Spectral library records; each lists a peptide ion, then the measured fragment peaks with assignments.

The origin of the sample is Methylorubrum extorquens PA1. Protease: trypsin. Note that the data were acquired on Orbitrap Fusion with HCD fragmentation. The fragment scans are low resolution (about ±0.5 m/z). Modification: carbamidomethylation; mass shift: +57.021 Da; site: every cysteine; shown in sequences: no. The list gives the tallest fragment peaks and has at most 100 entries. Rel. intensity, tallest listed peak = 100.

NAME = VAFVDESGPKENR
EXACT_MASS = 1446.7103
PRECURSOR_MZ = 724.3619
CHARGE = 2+
#m/z (Th) | Intensity | ion
120.2 | 33 | imm(F)
129.1 | 9 | 
143.2 | 7 | a2
147.2 | 9 | 
157.1 | 9 | y1-H2O
171.1 | 17 | b2
175.3 | 9 | y1
226.1 | 12 | 
242.4 | 13 | 
260.2 | 7 | 
273.0 | 30 | 
283.2 | 11 | 
289.2 | 16 | y2
318.2 | 28 | b3
344.3 | 18 | 
363.1 | 8 | 
375.8 | 8 | 
389.2 | 12 | a4
392.3 | 8 | 
394.4 | 12 | y7(2+)
401.1 | 8 | 
418.2 | 7 | y3
419.3 | 11 | 
440.2 | 7 | 
458.7 | 12 | y8(2+)
479.2 | 7 | 
480.4 | 9 | 
481.3 | 11 | 
487.7 | 7 | 
489.3 | 9 | 
496.3 | 10 | 
499.1 | 7 | 
510.2 | 11 | 
515.3 | 6 | b5-NH3
516.2 | 23 | y9(2+) or b10(2+)
528.9 | 12 | 
536.5 | 7 | 
544.7 | 7 | 
547.2 | 8 | 
549.1 | 17 | 
550.2 | 7 | 
551.1 | 10 | 
554.2 | 14 | 
556.9 | 12 | 
564.9 | 11 | 
566.0 | 36 | y10(2+)
566.8 | 10 | 
567.5 | 24 | 
594.6 | 8 | 
601.5 | 10 | 
602.4 | 20 | 
604.1 | 13 | 
604.8 | 11 | 
610.9 | 12 | 
627.8 | 7 | 
630.5 | 8 | 
631.2 | 14 | 
634.4 | 37 | 
635.4 | 31 | 
639.4 | 100 | y11(2+)
640.3 | 9 | 
643.5 | 11 | y5
648.4 | 12 | 
660.3 | 7 | 
664.2 | 8 | 
665.2 | 6 | 
666.2 | 11 | 
667.0 | 17 | 
672.3 | 15 | 
675.0 | 48 | y12(2+)
700.3 | 50 | y6
704.8 | 7 | 
709.6 | 8 | 
715.2 | 8 | 
715.9 | 22 | 
719.8 | 15 | 
721.6 | 17 | 
728.8 | 10 | 
730.8 | 9 | 
770.5 | 8 | y7-NH3
787.4 | 43 | y7
788.5 | 17 | y7 iso1
795.3 | 8 | 
807.8 | 8 | 
810.5 | 7 | 
823.7 | 7 | 
855.3 | 9 | 
898.6 | 14 | 
904.9 | 7 | 
916.6 | 25 | 
917.5 | 6 | 
964.8 | 13 | 
977.2 | 8 | 
985.8 | 8 | 
1014.6 | 8 | 
1031.5 | 56 | y9
1032.5 | 22 | y9 iso1
1130.5 | 25 | y10
1159.6 | 14 | b11
1277.8 | 8 | 
P(correct): 0.99

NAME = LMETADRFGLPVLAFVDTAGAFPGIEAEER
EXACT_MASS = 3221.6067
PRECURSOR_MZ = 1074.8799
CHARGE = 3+
#m/z (Th) | Intensity | ion
120.1 | 9 | imm(F)
155.1 | 8 | 
169.2 | 8 | 
197.2 | 10 | 
217.1 | 6 | 
304.2 | 8 | y2
310.2 | 11 | 
346.1 | 6 | a3
363.1 | 6 | 
381.1 | 9 | 
385.0 | 8 | 
451.1 | 8 | 
498.2 | 7 | 
504.3 | 8 | y4
512.3 | 7 | 
524.2 | 15 | y9(2+)
535.1 | 8 | 
564.0 | 6 | 
581.5 | 7 | 
587.4 | 6 | 
599.2 | 6 | 
601.0 | 8 | 
609.7 | 7 | 
617.2 | 7 | 
627.2 | 14 | 
629.3 | 8 | 
633.5 | 9 | y5
643.7 | 6 | 
660.4 | 6 | 
665.8 | 7 | 
666.5 | 17 | 
672.8 | 18 | 
698.2 | 8 | 
700.1 | 5 | 
708.8 | 10 | 
735.7 | 7 | 
741.0 | 11 | 
742.6 | 6 | 
743.7 | 9 | 
744.3 | 6 | 
758.2 | 16 | b14(2+)
783.2 | 7 | 
801.0 | 6 | 
803.4 | 6 | y7
819.0 | 8 | 
822.5 | 7 | 
828.5 | 6 | 
832.3 | 7 | 
852.4 | 7 | 
856.9 | 9 | 
859.0 | 10 | 
863.2 | 7 | 
866.1 | 8 | 
880.2 | 11 | 
881.6 | 9 | 
900.5 | 100 | y8
901.5 | 31 | y8 iso1
902.6 | 9 | 
905.1 | 9 | 
916.4 | 8 | 
927.4 | 6 | 
979.2 | 13 | 
980.5 | 8 | 
987.6 | 6 | 
1006.7 | 6 | 
1009.6 | 9 | 
1021.6 | 8 | b9
1024.8 | 9 | b19(2+)
1030.6 | 7 | y9-NH3
1033.7 | 11 | 
1039.1 | 8 | 
1040.9 | 15 | 
1042.6 | 15 | 
1044.4 | 10 | 
1047.5 | 31 | y9
1048.6 | 36 | 
1051.3 | 31 | 
1058.6 | 10 | 
1064.3 | 25 | 
1068.3 | 40 | 
1069.3 | 15 | 
1071.5 | 31 | 
1095.4 | 12 | 
1118.8 | 7 | 
1119.8 | 10 | 
1134.6 | 13 | b10
1135.8 | 13 | 
1162.6 | 12 | 
1175.6 | 36 | y11
1176.7 | 17 | y11 iso1
1185.0 | 11 | 
1205.6 | 6 | 
1211.7 | 10 | 
1226.1 | 9 | 
1246.9 | 7 | 
1261.9 | 7 | 
1331.7 | 6 | 
1417.4 | 6 | 
1462.7 | 8 | y14
1516.8 | 8 | 
P(correct): 0.99

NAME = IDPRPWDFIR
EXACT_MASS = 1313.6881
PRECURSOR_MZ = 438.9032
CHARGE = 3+
#m/z (Th) | Intensity | ion
120.1 | 7 | imm(F)
136.2 | 2 | 
156.1 | 1 | 
157.1 | 3 | y1-H2O
158.1 | 1 | 
175.1 | 8 | y1
183.1 | 10 | 
184.1 | 1 | 
185.1 | 4 | 
194.1 | 2 | 
195.2 | 2 | 
201.1 | 9 | a2
219.2 | 3 | 
228.3 | 1 | 
229.1 | 6 | b2
237.1 | 3 | 
254.1 | 12 | 
255.2 | 2 | 
256.0 | 1 | 
271.1 | 1 | 
288.2 | 1 | 
315.3 | 3 | 
326.5 | 1 | 
362.8 | 2 | 
399.3 | 1 | 
400.3 | 1 | 
417.2 | 2 | 
418.1 | 1 | 
419.2 | 2 | 
421.1 | 2 | 
435.2 | 13 | y3
436.2 | 2 | y3 iso1
492.3 | 1 | 
495.5 | 3 | y7(2+)
513.5 | 1 | 
526.7 | 1 | 
532.4 | 2 | 
535.5 | 3 | 
544.0 | 100 | y8(2+)
550.4 | 2 | 
629.4 | 5 | 
630.4 | 2 | 
652.4 | 11 | 
653.4 | 3 | 
736.5 | 1 | 
799.4 | 3 | 
800.4 | 2 | 
833.5 | 14 | y6
834.5 | 6 | y6 iso1
884.6 | 2 | 
912.5 | 2 | 
913.6 | 1 | 
P(correct): 0.99

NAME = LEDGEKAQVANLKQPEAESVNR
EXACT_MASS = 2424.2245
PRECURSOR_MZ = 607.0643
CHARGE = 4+
#m/z (Th) | Intensity | ion
129.2 | 36 | 
136.2 | 8 | 
157.1 | 6 | y1-H2O
166.1 | 7 | 
185.2 | 9 | 
195.0 | 9 | 
215.2 | 52 | a2
223.0 | 9 | 
230.2 | 8 | 
243.1 | 17 | b2
244.2 | 8 | 
258.1 | 9 | 
289.1 | 8 | y2
343.4 | 8 | 
358.2 | 11 | b3
368.2 | 6 | 
386.0 | 8 | 
392.2 | 8 | 
399.1 | 13 | 
407.1 | 10 | 
415.2 | 7 | b4
427.2 | 9 | 
430.3 | 8 | 
442.1 | 9 | 
451.4 | 17 | y8(2+)
458.1 | 8 | 
472.1 | 9 | 
475.0 | 26 | 
476.3 | 9 | 
483.2 | 7 | 
491.3 | 15 | 
500.2 | 7 | 
506.7 | 15 | 
510.4 | 13 | 
515.2 | 9 | 
528.0 | 7 | 
529.2 | 15 | 
549.9 | 8 | 
558.2 | 8 | 
561.7 | 7 | 
566.7 | 7 | 
579.6 | 8 | 
584.5 | 8 | 
585.5 | 7 | 
593.7 | 14 | 
598.4 | 100 | 
599.1 | 12 | 
613.4 | 9 | 
616.2 | 7 | 
620.9 | 7 | 
626.0 | 8 | 
628.4 | 18 | 
633.1 | 11 | 
634.2 | 7 | 
641.5 | 11 | 
642.4 | 24 | 
649.9 | 8 | 
671.3 | 9 | y18(3+)
675.4 | 17 | y6
676.5 | 7 | y6 iso1
684.8 | 17 | 
687.5 | 47 | 
690.4 | 35 | 
692.9 | 12 | y12(2+)
697.4 | 8 | 
722.7 | 15 | 
723.4 | 7 | 
728.6 | 92 | y13(2+) or y20(3+)
729.4 | 14 | 
742.4 | 47 | 
743.4 | 13 | 
747.3 | 8 | 
754.7 | 17 | 
755.7 | 14 | 
762.8 | 6 | 
765.6 | 27 | 
767.0 | 8 | 
771.7 | 32 | y21(3+)
772.7 | 9 | 
782.6 | 13 | 
786.5 | 7 | 
800.6 | 16 | 
810.5 | 10 | 
827.7 | 7 | 
828.5 | 17 | 
829.2 | 8 | 
853.6 | 8 | 
871.4 | 7 | b8
877.5 | 9 | y16(2+)
901.4 | 85 | y8
902.4 | 26 | y8 iso1
903.6 | 15 | 
991.7 | 16 | 
1012.5 | 11 | y9-NH3
1013.5 | 8 | y9-NH3 iso1
1026.7 | 6 | 
1029.6 | 12 | y9
1030.6 | 23 | 
1039.5 | 8 | 
1048.6 | 12 | 
P(correct): 0.99